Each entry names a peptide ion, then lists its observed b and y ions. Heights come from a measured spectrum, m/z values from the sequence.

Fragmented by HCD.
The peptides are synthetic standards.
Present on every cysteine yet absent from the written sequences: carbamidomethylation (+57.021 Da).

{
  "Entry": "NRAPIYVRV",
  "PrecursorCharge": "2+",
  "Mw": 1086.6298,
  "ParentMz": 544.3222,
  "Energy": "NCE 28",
  "mz": [118.086, 271.151, 274.187, 342.188, 373.732, 485.783, 536.319, 552.325, 715.389, 746.456, 814.457, 817.493],
  "rel_int": [70, 380, 90, 180, 100, 620, 1000, 300, 370, 740, 280, 700],
  "label": ["y1", "b2", "y2", "b3", "y6^2", "b8^2", "y4", "b5", "b6", "y6", "b7", "y7"]
}

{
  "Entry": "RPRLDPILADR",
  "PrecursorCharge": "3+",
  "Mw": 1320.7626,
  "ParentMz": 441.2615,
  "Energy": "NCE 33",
  "mz": [175.119, 205.635, 319.690, 361.183, 474.267, 481.301, 574.333, 583.338, 684.404],
  "rel_int": [110, 20, 1000, 20, 40, 10, 20, 20, 250],
  "label": ["y1", "b3^2", "b5^2", "y3", "y4", "b8^2", "b10^2", "y10^2", "y6"]
}

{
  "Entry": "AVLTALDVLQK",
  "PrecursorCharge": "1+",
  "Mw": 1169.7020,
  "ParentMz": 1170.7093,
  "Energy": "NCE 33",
  "mz": [147.113, 171.113, 275.171, 284.197, 385.245, 388.255, 456.282, 487.324, 569.366, 602.351, 684.393, 715.435, 783.461, 786.472, 887.520, 896.545, 1000.604],
  "rel_int": [50, 70, 160, 220, 270, 340, 490, 530, 280, 400, 1000, 240, 540, 150, 180, 160, 140],
  "label": ["y1", "b2", "y2", "b3", "b4", "y3", "b5", "y4", "b6", "y5", "b7", "y6", "b8", "y7", "y8", "b9", "y9"]
}

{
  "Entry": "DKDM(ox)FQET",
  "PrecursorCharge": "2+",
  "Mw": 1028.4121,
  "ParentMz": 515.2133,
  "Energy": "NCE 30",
  "mz": [120.066, 244.129, 249.108, 359.156, 391.163, 455.684, 506.192, 653.260, 781.319, 910.361],
  "rel_int": [1000, 160, 90, 270, 130, 60, 390, 260, 320, 130],
  "label": ["y1", "b2", "y2", "b3", "b6^2", "b7^2", "b4", "b5", "b6", "b7"]
}

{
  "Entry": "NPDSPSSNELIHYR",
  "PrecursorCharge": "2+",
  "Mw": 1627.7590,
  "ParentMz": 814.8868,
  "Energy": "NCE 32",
  "mz": [175.119, 212.103, 327.130, 338.182, 414.162, 475.241, 559.783, 588.325, 598.247, 608.309, 651.826, 701.409, 709.339, 757.865, 830.452, 944.495, 1031.527, 1118.559, 1215.612, 1302.644, 1417.671],
  "rel_int": [120, 280, 120, 150, 170, 400, 30, 190, 40, 300, 240, 150, 30, 210, 120, 150, 180, 200, 1000, 350, 100],
  "label": ["y1", "b2", "b3", "y2", "b4", "y3", "y9^2", "y4", "b6", "y10^2", "y11^2", "y5", "y12^2", "y13^2", "y6", "y7", "y8", "y9", "y10", "y11", "y12"]
}

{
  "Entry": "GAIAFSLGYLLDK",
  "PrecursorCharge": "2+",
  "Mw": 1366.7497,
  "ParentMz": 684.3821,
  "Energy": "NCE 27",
  "mz": [129.066, 147.113, 242.150, 262.140, 313.187, 375.224, 460.255, 488.308, 528.292, 547.287, 620.353, 651.371, 660.372, 708.393, 717.393, 821.477, 880.456, 908.509, 993.540, 1055.577, 1106.625, 1126.614, 1239.698],
  "rel_int": [20, 60, 650, 150, 390, 130, 100, 120, 40, 70, 30, 120, 30, 600, 10, 290, 20, 860, 20, 1000, 20, 790, 40],
  "label": ["b2", "y1", "b3", "y2", "b4", "y3", "b5", "y4", "y9^2", "b6", "y11^2", "y5", "b7", "y6", "b8", "y7", "b9", "y8", "b10", "y9", "b11", "y10", "y11"]
}

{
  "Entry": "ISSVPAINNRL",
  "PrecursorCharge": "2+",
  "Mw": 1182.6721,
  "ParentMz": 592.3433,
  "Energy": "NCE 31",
  "mz": [132.102, 201.123, 288.155, 387.224, 399.235, 448.769, 516.289, 629.373, 700.410, 797.463, 896.531, 983.563, 1052.585, 1070.595],
  "rel_int": [40, 90, 60, 20, 360, 20, 50, 50, 50, 1000, 20, 80, 10, 50],
  "label": ["y1", "b2", "b3", "b4", "y7^2", "y8^2", "y4", "y5", "y6", "y7", "y8", "y9", "b10", "y10"]
}

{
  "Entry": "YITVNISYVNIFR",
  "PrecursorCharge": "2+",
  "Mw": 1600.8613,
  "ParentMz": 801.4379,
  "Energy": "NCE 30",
  "mz": [175.119, 277.155, 322.187, 378.202, 549.314, 648.383, 704.398, 811.446, 898.478, 1011.562, 1125.605, 1224.674, 1325.721],
  "rel_int": [190, 390, 40, 250, 160, 50, 40, 210, 1000, 300, 850, 230, 510],
  "label": ["y1", "b2", "y2", "b3", "y4", "y5", "b6", "y6", "y7", "y8", "y9", "y10", "y11"]
}

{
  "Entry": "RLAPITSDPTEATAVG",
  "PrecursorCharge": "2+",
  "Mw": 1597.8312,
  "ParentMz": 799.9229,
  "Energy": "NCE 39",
  "mz": [175.108, 270.192, 341.230, 427.740, 476.267, 526.790, 551.366, 591.312, 652.414, 739.446, 854.473, 951.526, 1052.573, 1181.616, 1252.653],
  "rel_int": [60, 30, 140, 20, 50, 30, 210, 10, 110, 100, 1000, 20, 120, 70, 30],
  "label": ["y2", "b2", "b3", "b8^2", "b9^2", "b10^2", "b5", "b11^2", "b6", "b7", "b8", "b9", "b10", "b11", "b12"]
}

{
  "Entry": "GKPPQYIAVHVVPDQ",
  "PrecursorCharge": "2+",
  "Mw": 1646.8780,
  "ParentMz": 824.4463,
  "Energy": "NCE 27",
  "mz": [147.076, 186.124, 262.103, 283.176, 359.156, 458.225, 546.303, 595.838, 645.372, 671.351, 683.362, 694.352, 731.888, 751.412, 784.435, 855.472, 864.457, 954.541, 977.541, 1091.600, 1140.605, 1190.668, 1289.736, 1365.716, 1462.769],
  "rel_int": [100, 50, 70, 20, 1000, 130, 80, 110, 110, 10, 10, 40, 640, 40, 20, 10, 20, 50, 20, 30, 10, 100, 390, 50, 20],
  "label": ["y1", "b2", "y2", "b3", "y3", "y4", "b10^2", "b11^2", "b12^2", "b6", "y12^2", "y6", "y13^2", "b14^2", "b7", "b8", "y8", "b9", "y9", "b10", "y10", "b11", "b12", "y12", "y13"]
}